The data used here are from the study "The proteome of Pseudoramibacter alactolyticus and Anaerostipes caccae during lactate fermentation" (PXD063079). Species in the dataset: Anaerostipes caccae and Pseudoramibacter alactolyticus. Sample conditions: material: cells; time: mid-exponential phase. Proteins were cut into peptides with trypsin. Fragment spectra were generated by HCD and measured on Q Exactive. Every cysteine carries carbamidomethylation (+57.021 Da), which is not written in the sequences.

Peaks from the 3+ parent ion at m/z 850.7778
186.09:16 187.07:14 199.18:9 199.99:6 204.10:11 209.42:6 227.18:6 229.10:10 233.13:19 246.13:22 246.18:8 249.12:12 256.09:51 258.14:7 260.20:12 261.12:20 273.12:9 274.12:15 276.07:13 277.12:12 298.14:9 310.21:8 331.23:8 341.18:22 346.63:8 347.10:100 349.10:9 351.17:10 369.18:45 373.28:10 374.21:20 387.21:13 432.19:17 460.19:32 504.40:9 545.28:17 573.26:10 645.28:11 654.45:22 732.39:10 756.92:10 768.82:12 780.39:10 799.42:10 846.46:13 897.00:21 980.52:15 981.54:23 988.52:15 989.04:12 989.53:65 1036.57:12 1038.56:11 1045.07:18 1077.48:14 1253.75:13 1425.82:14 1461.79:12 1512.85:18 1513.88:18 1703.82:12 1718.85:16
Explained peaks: none
ID: unassigned
Precursor neutral mass: 2549.312 Da